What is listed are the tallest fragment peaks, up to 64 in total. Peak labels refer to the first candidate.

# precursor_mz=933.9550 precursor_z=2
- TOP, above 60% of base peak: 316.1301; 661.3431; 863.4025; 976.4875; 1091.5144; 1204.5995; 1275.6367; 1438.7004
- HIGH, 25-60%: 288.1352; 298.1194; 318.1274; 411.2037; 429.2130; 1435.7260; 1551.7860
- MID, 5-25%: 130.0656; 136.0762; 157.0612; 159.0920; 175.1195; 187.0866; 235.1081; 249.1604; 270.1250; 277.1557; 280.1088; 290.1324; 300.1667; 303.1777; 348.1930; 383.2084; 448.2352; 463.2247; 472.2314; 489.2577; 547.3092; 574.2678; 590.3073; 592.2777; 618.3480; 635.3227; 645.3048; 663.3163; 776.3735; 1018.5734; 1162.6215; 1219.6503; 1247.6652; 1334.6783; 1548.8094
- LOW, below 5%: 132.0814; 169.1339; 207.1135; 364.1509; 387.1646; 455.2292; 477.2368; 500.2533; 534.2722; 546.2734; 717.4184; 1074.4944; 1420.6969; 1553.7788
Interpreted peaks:
  175.1195 y1
  303.1777 y2
  489.2577 y3
  590.3073 y4
  661.3431 y5
  776.3735 y6
  863.4025 y7
  976.4875 y8
  1091.5144 y9
  1204.5995 y10
  1275.6367 y11
  1438.7004 y12
  1551.7860 y13
  316.1301 b2
  429.2130 b3
  592.2777 b4
  663.3163 b5
  472.2314 y3-NH3
  1074.4944 y9-NH3
  1420.6969 y12-H2O
  298.1194 b2-H2O
  411.2037 b3-H2O
  574.2678 b4-H2O
  645.3048 b5-H2O
  288.1352 a2
  635.3227 a5
  207.1135 YA-CO internal
  235.1081 YA internal
  249.1604 LY-CO internal
  277.1557 LY internal
  348.1930 LYA internal
  534.2722 WLYA internal
  136.0762 imm(Y)
  159.0920 imm(W)
Possible sequences:
1) EWLYALDISDATWQR, probability 99%
Modified residues: none
Calculated mass: 1865.8948 Da
Mass error: +0.3 ppm
Intensity explained: 78%
Backbone bonds with an ion: 13 of 14
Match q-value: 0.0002
Species: Streptomyces rimosus
Precursor neutral mass: 1865.895 Da
Order not shown by the fragments: E1-W2

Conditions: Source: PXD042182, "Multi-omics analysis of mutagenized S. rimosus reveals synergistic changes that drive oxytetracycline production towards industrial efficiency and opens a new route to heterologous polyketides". Sample: Streptomyces rimosus subsp. rimosus. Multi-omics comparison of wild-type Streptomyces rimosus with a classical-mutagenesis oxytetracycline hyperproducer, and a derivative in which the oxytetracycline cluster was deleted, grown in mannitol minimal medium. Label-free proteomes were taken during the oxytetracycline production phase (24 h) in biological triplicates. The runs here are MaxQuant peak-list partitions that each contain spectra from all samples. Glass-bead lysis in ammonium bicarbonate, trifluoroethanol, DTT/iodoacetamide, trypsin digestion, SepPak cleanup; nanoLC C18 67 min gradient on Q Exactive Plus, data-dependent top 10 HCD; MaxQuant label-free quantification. Sample details: material: cells. Protein digestion was performed with trypsin. The peak lists were processed by MaxQuant, which moves fragments of known charge to their 1+ m/z.